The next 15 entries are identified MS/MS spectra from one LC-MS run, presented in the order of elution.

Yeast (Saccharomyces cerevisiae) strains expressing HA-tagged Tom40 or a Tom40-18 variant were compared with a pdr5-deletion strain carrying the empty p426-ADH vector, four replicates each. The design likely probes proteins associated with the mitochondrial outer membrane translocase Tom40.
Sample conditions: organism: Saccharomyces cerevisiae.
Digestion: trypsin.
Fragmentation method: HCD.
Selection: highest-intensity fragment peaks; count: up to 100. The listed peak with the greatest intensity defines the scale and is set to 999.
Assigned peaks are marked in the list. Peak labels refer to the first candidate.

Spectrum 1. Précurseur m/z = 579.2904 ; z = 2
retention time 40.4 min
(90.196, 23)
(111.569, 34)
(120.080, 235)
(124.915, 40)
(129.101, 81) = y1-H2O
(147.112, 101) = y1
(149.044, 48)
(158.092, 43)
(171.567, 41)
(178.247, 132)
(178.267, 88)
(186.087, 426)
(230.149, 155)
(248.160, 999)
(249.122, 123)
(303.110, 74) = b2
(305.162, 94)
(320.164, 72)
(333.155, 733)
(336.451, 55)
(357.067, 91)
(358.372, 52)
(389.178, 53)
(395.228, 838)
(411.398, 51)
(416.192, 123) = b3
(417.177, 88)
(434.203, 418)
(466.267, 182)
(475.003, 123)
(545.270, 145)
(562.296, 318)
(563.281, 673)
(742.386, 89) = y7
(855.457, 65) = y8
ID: C[+71.0371]QISAHSNVK (90%)
Precursor neutral mass: 1156.566 Da

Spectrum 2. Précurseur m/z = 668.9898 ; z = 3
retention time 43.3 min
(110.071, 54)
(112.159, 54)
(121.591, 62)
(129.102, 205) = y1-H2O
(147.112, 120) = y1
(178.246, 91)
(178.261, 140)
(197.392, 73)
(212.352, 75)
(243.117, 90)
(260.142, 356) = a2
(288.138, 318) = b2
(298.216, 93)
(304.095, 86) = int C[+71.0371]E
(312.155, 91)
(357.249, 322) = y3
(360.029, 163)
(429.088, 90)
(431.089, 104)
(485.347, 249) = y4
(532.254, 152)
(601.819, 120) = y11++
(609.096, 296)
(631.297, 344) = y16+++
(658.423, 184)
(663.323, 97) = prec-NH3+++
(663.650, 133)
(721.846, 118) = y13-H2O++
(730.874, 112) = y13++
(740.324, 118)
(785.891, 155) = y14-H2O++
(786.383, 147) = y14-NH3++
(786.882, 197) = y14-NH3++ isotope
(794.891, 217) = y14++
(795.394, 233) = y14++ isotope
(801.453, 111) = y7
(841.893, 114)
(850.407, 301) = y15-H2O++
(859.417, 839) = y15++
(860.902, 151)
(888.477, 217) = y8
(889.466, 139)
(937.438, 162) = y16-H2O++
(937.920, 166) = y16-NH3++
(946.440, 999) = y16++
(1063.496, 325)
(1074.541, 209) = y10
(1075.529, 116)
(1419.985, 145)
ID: IC[+71.0371]EQEEKGESSNDKPLK (90%)
Precursor neutral mass: 2003.948 Da

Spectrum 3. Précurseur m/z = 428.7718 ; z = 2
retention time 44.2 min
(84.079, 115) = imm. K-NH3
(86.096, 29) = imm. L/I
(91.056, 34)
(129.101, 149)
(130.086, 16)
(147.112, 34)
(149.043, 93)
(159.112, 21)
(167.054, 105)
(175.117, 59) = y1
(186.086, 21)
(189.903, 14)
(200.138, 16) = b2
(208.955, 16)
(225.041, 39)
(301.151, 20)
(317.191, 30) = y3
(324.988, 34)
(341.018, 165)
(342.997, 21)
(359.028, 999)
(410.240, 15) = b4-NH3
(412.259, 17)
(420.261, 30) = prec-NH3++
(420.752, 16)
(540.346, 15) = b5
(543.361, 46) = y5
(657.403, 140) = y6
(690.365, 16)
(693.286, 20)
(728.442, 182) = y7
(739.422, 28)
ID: KANIIAAR (99%)
Chemical formula: C37H69N13O10 | Bond coverage: 5 of 7 | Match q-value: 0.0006 | Precursor neutral mass: 855.529 Da

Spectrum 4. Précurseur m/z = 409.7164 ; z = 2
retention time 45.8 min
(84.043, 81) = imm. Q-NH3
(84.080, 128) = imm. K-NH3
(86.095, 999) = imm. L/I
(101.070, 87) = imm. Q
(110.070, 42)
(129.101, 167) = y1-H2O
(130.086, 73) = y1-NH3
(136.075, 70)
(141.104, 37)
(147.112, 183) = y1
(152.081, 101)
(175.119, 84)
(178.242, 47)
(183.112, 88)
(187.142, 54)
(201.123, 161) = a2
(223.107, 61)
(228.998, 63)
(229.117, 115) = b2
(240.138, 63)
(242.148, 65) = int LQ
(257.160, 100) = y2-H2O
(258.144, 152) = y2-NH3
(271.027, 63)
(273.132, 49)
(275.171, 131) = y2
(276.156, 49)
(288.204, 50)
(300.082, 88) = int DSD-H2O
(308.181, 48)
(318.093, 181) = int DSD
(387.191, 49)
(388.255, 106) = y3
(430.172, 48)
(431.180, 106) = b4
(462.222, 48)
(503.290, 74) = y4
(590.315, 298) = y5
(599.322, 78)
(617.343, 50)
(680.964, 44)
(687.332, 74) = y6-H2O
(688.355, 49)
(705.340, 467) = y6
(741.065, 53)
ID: IDSDLQK (99%)
Chemical formula: C34H59N9O14 | Bond coverage: 6 of 6 | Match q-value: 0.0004 | Precursor neutral mass: 817.418 Da

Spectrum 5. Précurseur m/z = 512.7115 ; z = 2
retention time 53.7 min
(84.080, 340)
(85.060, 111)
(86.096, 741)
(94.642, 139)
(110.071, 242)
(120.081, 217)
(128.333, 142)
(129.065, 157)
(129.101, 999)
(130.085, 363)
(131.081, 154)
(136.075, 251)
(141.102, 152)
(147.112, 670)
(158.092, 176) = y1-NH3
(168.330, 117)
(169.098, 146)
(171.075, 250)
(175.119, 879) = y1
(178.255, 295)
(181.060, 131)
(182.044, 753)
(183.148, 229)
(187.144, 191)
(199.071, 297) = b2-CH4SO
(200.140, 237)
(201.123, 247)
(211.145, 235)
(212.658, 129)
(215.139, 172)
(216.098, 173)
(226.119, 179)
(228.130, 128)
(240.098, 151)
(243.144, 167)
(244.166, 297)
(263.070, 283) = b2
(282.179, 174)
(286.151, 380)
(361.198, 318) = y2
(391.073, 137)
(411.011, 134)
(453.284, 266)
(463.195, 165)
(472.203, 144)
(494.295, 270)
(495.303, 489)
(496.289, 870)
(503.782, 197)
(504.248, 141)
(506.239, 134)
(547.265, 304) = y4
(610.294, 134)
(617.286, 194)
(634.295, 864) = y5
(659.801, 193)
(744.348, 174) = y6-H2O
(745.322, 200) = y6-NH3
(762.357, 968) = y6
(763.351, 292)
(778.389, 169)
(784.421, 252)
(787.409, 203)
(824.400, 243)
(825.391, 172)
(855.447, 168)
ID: DM[+15.9949]QSGEWR (99%)
Chemical formula: C41H61N13O16S | Bond coverage: 5 of 7 | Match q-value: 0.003 | Precursor neutral mass: 1023.408 Da

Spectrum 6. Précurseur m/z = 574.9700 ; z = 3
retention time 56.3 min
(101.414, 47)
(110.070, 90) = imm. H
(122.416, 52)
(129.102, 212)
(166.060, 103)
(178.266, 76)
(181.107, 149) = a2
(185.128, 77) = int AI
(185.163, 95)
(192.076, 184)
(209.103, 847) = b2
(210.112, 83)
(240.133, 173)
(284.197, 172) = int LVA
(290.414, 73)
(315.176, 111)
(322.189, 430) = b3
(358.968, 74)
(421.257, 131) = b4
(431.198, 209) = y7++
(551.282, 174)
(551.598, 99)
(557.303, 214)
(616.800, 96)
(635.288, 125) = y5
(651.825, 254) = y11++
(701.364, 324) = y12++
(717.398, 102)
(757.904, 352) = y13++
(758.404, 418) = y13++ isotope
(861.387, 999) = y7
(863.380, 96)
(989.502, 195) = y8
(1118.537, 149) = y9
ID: AHLVAIEKPEC[+71.0371]TGQR (90%)
Precursor neutral mass: 1721.888 Da

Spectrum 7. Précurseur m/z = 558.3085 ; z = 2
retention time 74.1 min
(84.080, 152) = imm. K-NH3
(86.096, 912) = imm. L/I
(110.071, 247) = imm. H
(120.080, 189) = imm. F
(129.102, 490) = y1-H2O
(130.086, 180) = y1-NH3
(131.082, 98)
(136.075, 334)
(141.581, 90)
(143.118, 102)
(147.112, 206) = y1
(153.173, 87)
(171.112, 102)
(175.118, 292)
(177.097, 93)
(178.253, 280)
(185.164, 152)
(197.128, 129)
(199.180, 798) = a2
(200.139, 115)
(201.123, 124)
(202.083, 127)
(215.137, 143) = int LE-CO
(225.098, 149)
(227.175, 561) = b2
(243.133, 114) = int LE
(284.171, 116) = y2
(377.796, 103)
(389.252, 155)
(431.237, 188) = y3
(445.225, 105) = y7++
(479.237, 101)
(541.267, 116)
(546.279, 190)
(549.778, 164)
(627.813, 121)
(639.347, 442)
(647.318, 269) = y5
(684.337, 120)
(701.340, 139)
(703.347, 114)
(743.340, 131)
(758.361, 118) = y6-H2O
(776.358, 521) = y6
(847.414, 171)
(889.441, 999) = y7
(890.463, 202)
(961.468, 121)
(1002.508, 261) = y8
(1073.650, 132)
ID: ILLETDFHK (99%)
Chemical formula: C52H82N12O15 | Bond coverage: 7 of 8 | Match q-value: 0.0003 | Precursor neutral mass: 1114.602 Da

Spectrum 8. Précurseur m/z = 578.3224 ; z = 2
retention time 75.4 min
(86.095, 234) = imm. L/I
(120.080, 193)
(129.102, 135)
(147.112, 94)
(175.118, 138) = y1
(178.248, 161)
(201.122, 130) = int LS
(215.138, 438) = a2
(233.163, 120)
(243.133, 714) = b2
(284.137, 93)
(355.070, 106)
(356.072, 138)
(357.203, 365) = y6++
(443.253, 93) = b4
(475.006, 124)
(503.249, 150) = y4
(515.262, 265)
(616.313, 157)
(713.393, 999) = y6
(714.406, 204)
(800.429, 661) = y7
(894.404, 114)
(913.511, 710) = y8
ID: LELSPIAQER (99%)
Chemical formula: C50H86N14O17 | Bond coverage: 5 of 9 | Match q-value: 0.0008 | Precursor neutral mass: 1154.630 Da

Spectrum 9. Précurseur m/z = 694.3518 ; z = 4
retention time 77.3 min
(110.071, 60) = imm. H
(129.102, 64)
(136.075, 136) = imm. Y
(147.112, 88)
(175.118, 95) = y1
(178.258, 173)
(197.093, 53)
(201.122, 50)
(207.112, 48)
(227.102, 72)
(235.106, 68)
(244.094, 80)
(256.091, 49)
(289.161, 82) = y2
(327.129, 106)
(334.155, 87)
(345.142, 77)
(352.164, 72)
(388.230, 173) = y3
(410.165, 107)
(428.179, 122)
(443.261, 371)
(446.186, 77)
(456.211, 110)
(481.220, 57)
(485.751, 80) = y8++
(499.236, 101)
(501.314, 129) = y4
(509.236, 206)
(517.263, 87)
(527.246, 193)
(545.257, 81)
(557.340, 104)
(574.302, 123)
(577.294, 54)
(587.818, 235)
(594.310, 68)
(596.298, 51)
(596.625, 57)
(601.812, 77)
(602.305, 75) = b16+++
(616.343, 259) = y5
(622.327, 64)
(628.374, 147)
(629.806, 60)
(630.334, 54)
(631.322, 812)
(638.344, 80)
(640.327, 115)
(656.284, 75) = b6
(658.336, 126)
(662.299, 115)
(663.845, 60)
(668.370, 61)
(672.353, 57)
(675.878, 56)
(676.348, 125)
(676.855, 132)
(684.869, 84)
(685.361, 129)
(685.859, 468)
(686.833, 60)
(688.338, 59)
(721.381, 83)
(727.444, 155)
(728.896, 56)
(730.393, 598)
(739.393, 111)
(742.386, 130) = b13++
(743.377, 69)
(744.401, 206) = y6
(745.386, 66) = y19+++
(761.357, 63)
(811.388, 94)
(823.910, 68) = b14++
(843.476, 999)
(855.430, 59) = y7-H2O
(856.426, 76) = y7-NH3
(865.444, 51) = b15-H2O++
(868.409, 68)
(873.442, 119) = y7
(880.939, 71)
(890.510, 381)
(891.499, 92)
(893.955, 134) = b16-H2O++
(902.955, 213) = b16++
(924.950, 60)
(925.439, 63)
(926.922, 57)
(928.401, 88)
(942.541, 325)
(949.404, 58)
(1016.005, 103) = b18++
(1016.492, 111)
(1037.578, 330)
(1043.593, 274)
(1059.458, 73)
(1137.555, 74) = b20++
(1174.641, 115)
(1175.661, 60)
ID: SPLENDPNRPHILYTGPEQDIVNR (99%)
Chemical formula: C120H188N36O40 | Bond coverage: 12 of 23 | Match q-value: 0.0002 | Precursor neutral mass: 2773.378 Da

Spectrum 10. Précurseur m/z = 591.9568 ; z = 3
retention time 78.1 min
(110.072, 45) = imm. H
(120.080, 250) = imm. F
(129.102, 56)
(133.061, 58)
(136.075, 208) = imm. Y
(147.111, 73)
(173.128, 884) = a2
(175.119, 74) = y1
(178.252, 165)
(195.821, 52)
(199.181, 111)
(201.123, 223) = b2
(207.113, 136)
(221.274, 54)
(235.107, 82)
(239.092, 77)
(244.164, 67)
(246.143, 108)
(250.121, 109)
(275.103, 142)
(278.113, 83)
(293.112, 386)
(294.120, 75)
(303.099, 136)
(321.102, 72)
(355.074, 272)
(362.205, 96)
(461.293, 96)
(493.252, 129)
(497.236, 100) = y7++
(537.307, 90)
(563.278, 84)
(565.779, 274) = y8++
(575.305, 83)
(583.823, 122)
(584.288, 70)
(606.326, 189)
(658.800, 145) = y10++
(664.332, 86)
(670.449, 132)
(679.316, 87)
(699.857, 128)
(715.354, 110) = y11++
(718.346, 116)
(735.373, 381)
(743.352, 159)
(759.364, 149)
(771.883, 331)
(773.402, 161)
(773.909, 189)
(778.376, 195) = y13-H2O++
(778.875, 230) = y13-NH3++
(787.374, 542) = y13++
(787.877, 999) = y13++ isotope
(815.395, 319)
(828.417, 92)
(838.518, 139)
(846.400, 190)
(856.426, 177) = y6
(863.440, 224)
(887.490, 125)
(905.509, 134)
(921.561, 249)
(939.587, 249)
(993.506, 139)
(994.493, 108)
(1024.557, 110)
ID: SLGSLADHHIEFYER (99%)
Chemical formula: C79H116N22O25 | Bond coverage: 7 of 14 | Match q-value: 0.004 | Precursor neutral mass: 1772.849 Da

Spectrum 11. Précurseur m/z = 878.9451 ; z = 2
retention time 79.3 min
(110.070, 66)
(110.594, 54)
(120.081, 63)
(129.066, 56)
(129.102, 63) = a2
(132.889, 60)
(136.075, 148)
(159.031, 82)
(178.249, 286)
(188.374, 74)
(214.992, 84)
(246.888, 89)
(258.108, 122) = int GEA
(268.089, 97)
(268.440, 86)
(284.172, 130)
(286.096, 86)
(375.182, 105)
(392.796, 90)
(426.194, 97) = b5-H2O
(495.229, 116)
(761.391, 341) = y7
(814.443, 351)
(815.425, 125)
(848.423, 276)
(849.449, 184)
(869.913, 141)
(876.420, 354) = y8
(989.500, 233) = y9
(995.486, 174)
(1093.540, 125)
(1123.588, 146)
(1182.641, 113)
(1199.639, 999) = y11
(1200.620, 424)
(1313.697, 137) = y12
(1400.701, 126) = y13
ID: VGEASNPLLDGNNLSTR (90%)
Chemical formula: C72H121N23O28 | Bond coverage: 6 of 16 | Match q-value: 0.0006 | Precursor neutral mass: 1755.876 Da

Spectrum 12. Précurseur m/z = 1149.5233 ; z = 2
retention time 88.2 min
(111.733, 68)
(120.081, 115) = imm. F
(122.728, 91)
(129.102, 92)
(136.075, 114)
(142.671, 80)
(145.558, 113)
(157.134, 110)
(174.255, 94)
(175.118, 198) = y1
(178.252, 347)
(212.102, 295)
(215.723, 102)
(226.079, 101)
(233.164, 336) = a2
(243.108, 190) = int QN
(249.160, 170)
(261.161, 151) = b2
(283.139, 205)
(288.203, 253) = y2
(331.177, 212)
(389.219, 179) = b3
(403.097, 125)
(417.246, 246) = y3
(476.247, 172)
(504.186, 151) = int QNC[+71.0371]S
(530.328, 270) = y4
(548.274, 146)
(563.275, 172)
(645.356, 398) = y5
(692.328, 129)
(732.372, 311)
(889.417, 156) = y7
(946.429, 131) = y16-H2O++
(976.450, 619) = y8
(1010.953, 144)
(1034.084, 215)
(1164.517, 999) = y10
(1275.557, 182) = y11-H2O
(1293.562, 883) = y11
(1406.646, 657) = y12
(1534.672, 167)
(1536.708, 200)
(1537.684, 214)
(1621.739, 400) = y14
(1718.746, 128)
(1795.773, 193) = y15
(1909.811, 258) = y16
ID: FIQNC[+71.0371]SQIEGMSEDDIELR (90%)
Precursor neutral mass: 2297.032 Da

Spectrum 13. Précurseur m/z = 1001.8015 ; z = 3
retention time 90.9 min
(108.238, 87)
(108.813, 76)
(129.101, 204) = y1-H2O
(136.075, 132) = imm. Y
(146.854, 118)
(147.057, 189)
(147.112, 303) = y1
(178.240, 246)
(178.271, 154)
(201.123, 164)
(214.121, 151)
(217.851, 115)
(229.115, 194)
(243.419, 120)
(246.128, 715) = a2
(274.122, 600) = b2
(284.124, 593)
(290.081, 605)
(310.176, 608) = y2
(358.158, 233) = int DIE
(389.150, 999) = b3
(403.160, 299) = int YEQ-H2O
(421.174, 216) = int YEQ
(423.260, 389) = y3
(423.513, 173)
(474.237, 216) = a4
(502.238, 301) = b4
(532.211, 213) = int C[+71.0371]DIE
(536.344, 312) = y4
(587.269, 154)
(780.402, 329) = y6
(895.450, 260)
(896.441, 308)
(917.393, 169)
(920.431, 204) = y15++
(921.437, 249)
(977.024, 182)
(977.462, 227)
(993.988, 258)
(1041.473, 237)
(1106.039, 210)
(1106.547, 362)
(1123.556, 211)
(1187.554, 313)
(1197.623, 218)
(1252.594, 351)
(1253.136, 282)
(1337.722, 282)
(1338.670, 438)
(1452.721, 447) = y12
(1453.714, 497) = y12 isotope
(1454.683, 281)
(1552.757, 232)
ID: VC[+71.0371]DIEYEQLC[+71.0371]NVDSKDINEDILYK (90%)
Precursor neutral mass: 3002.383 Da

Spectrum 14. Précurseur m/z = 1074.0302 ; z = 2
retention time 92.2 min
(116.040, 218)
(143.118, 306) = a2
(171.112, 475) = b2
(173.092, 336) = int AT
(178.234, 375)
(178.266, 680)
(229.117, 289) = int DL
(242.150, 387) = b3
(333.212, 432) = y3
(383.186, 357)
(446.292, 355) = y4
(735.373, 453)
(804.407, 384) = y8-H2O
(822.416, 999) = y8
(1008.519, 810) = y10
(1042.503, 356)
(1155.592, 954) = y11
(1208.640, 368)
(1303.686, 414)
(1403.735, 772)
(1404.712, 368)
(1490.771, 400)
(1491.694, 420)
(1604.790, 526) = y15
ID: AVATEANSTFFSVSSSDLVSK (90%)
Chemical formula: C93H147N23O35 | Bond coverage: 8 of 20 | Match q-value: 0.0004 | Precursor neutral mass: 2146.046 Da

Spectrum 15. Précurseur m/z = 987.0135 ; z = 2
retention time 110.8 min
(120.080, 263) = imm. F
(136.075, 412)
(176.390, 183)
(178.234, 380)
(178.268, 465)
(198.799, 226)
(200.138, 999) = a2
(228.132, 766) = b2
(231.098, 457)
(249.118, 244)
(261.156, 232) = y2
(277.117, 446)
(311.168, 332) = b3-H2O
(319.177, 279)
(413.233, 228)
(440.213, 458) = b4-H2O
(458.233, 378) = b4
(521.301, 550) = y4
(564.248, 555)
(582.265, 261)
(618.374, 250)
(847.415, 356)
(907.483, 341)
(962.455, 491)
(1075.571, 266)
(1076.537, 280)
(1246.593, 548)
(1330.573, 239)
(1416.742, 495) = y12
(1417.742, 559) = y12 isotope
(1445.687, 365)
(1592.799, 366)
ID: NITEVGTMNVFFVFLNK (90%)
Chemical formula: C92H141N21O25S | Bond coverage: 5 of 16 | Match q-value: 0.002 | Precursor neutral mass: 1972.012 Da